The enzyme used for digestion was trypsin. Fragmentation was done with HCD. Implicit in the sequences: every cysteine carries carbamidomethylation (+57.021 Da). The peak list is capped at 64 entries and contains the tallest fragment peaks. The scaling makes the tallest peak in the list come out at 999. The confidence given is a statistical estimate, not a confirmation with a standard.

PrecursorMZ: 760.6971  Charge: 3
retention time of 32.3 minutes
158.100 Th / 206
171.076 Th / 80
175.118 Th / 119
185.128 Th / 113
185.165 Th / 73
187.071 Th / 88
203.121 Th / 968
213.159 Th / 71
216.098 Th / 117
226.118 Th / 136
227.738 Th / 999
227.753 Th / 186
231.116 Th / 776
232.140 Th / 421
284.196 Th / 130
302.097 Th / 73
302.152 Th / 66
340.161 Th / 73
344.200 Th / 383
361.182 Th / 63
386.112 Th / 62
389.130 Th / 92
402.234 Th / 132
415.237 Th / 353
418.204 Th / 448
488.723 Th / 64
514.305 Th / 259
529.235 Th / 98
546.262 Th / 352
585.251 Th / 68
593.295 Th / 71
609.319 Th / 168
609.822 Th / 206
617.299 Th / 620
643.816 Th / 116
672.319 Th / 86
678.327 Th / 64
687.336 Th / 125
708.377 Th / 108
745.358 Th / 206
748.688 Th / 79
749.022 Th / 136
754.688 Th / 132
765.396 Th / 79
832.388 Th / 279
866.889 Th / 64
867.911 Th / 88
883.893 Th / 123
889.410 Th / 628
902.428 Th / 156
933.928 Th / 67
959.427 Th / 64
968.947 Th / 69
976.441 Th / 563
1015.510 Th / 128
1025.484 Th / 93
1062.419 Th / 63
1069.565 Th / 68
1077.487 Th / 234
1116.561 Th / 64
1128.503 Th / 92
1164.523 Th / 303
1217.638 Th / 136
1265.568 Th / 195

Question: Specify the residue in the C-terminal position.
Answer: R (arginine).

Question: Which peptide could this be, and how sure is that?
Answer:
1. MVLAVSDGELTSTSGSQAQGEGR 99%

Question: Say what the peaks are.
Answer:
y1+ +R 175.12
y2+ +G 232.14
y3+ +E 361.18
y4+ +G 418.20
y5+ +Q 546.26
y6+ +A 617.30
y7+ +Q 745.36
y8+ +S 832.39
y9+ +G 889.41
y10+ +S 976.44
y10++ 488.72
y11+ +T 1077.49
y12+ +S 1164.52
y13+ +T 1265.57
y18++ 883.89
y20++ +AV 968.95
y21++ +L 1025.48
b2+ +MV 231.12
b3+ +L 344.20
b4+ +A 415.24
b5+ +V 514.31
b9+ 902.43
b10+ +L 1015.51
b11+ +T 1116.56
y5-NH3+ 529.24
a2+ 203.12
precursor-H2O+++ 754.69
internal LA 185.13
internal VL-CO 185.17
internal GE 187.07
internal VL 213.16
internal SQ 216.10
internal VLA 284.20
internal DGE 302.10
internal SDGE 389.13

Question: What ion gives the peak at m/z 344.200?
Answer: Peak m/z 344.200 -> b3+: the first 3 residues (MVL), charge 1+.